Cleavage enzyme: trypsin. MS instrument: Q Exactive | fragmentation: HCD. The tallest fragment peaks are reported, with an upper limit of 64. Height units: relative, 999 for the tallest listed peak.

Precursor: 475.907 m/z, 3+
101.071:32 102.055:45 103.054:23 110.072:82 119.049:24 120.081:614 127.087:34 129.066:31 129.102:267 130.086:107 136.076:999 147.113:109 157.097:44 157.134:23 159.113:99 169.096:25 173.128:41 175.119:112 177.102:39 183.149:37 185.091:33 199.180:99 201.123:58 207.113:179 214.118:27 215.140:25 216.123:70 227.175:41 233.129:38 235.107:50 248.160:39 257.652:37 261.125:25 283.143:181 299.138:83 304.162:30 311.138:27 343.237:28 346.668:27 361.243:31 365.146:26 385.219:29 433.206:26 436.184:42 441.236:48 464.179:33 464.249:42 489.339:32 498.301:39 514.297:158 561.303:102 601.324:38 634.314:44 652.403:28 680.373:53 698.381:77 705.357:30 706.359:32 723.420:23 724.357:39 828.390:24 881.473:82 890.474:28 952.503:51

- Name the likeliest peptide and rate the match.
  FYYAGGDYKITK - 99%

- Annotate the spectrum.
  147.113 is y1+, 248.160 is y2+, 361.243 is y3+, 489.339 is y4+, 652.403 is y5+, 881.473 is y8+, 441.236 is y8++, 952.503 is y9+, 311.138 is b2+, 129.102 is y1-H2O+, 130.086 is y1-NH3+, 343.237 is y3-H2O+, 283.143 is a2+, 101.071 is internal AG-CO, 129.066 is internal AG, 207.113 is internal YA-CO, 215.140 is internal IT, 235.107 is internal YA, 120.081 is immonium F, 136.076 is immonium Y

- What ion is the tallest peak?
  Ion immonium Y is the peak at m/z 136.076: the immonium ion of tyrosine.

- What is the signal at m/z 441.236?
  For m/z 441.236, the assignment is y8++: the last 8 residues (GGDYKITK), charge 2+.

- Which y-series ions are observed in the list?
  y1, y2, y3, y4, y5, y8 and y9.